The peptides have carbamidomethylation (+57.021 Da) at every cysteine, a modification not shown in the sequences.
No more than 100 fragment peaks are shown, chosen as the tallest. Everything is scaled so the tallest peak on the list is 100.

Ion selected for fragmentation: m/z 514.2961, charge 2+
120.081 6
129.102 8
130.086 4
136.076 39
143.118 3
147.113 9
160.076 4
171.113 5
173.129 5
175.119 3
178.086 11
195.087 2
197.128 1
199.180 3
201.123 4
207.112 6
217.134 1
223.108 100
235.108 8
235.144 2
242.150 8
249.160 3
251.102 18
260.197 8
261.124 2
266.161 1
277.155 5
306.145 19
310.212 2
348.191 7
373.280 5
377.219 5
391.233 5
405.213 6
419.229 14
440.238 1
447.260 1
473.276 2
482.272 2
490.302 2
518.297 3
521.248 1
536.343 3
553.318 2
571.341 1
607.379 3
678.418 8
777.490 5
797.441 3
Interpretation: SYVAAYLIK, probability 0.99
Molecular formula: C50H78N10O13
Calculated monoisotopic mass: 1026.5750 Da
Mass error: +2.6 ppm
Share of listed intensity explained: 79%
Cleavages seen: 7 of 8
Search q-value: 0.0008
From protein: DbpA RNA binding domain protein (TDE_2592, Q73K25)
Taxon: Treponema denticola
Observed mass: 1026.578 Da
Fragment annotation:
* 223.108 = a2
* 136.076 = immonium Y
* 306.145 = int AAY
* 251.102 = b2
* 419.229 = int AAYL
* 147.113 = y1
* 129.102 = y1-18
* 242.150 = int VAA
* 678.418 = y6
* 235.108 = int AY
* 260.197 = y2
* 348.191 = int AYL
* 207.112 = int AY-28
* 405.213 = int YVAA
* 373.280 = y3
* 777.490 = y7
* 171.113 = int VA
* 277.155 = int YL
* 130.086 = y1-17
* 536.343 = y4
* 143.118 = int VA-28
* 607.379 = y5
* 249.160 = int YL-28

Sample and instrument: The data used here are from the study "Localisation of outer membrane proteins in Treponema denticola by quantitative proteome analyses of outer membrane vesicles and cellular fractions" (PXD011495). Species of origin: Treponema denticola ATCC 35405. Peptides were generated by digestion with trypsin. Instrument used: Q Exactive.